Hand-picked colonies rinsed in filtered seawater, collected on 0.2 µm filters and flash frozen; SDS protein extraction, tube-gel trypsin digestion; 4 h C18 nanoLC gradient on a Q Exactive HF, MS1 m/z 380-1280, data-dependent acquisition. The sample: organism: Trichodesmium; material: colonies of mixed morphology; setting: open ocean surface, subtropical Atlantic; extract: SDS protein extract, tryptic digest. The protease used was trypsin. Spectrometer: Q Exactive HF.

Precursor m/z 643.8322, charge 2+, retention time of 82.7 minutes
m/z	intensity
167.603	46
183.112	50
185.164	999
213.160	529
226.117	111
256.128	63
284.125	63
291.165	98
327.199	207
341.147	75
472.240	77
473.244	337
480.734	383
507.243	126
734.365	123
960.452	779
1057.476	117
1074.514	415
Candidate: VINPENLSE(cam)SK, probability 0.20; VINPENLSESK(cam), probability 0.10
Peaks accounted for, taking the likeliest candidate:
185.164 a2
213.160 b2
327.199 b3
341.147 internal NPE
480.734 y8 2+
507.243 y4
734.365 y6
960.452 y8
1057.476 y9-NH3
1074.514 y9